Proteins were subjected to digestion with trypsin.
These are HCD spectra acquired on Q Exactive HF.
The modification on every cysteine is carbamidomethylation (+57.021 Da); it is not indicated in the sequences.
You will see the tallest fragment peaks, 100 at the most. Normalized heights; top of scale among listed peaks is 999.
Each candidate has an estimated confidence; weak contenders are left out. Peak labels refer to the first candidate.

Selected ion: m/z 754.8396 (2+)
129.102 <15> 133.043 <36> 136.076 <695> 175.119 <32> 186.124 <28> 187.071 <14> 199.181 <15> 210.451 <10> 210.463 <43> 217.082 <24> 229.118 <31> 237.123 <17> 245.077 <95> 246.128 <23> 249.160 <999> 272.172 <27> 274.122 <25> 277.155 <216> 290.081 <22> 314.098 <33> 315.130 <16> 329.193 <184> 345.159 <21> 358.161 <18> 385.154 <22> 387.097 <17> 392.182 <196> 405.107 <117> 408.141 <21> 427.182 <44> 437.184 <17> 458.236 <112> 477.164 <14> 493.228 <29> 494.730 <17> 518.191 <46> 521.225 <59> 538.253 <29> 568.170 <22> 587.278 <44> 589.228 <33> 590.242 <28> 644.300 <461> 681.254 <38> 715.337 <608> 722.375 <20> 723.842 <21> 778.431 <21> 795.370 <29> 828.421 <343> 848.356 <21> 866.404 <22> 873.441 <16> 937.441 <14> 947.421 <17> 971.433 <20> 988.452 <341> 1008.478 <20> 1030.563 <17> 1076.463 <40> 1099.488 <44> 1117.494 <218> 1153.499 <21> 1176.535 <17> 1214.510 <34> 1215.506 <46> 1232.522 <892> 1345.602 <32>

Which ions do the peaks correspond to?
175.119 [y1 +R] | 272.172 [y2 +P] | 329.193 [y3 +G] | 458.236 [y4 +E] | 587.278 [y5 +E] | 644.300 [y6 +G] | 715.337 [y7 +A] | 828.421 [y8 +L] | 988.452 [y9 +C] | 494.730 [y9^2] | 1117.494 [y10 +E] | 1232.522 [y11 +D] | 1345.602 [y12 +I] | 277.155 [b2 +YI] | 392.182 [b3 +D] | 521.225 [b4 +E] | 681.254 [b5 +C] | 971.433 [y9-NH3] | 1099.488 [y10-H2O] | 1214.510 [y11-H2O] | 1215.506 [y11-NH3] | 249.160 [a2] | 493.228 [a4] | 187.071 [int(GE)] | 217.082 [int(DE-CO)] | 229.118 [int(ID)] | 245.077 [int(DE)] | 246.128 [int(CL-CO)] | 274.122 [int(CL)] | 290.081 [int(EC)] | 345.159 [int(CLA)] | 358.161 [int(IDE)] | 387.097 [int(DEC-H2O)] | 405.107 [int(DEC)] | 518.191 [int(IDEC)] | 133.043 [imm C(cam)] | 136.076 [imm Y]

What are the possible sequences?
YIDECLAGEEGPR
Confidence: 99%

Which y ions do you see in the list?
y1, y2, y3, y4, y5, y6, y7, y8, y9, y10, y11 and y12.